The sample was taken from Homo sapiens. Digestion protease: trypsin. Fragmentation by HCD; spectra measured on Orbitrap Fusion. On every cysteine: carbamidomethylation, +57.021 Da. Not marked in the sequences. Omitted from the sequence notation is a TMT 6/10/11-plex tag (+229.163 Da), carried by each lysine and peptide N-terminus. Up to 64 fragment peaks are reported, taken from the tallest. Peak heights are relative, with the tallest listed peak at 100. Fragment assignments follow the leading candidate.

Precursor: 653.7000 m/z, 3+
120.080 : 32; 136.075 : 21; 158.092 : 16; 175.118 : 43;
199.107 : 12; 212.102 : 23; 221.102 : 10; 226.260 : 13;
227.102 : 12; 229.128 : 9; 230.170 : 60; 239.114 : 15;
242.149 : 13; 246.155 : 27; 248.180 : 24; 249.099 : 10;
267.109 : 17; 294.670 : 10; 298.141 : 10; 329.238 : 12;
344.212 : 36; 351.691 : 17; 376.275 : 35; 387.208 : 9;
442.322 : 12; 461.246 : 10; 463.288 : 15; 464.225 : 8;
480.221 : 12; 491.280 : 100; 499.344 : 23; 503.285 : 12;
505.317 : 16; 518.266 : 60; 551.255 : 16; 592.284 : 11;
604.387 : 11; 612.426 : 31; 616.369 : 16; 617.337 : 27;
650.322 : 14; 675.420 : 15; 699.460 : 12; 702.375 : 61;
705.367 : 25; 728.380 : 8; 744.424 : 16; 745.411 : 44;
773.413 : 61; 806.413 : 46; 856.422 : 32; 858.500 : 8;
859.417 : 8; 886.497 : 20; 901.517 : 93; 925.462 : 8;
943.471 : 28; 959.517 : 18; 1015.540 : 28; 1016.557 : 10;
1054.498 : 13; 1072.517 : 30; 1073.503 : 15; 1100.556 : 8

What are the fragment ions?
- 376.275: y1
- 505.317: y2
- 604.387: y3
- 675.420: y4
- 901.517: y6
- 503.285: b2
- 616.369: b3
- 744.424: b4
- 959.517: b7
- 230.170: intact tag

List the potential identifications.
1) CLLQGTGVPEAVEK - strong

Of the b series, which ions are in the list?
b2, b3, b4 and b7.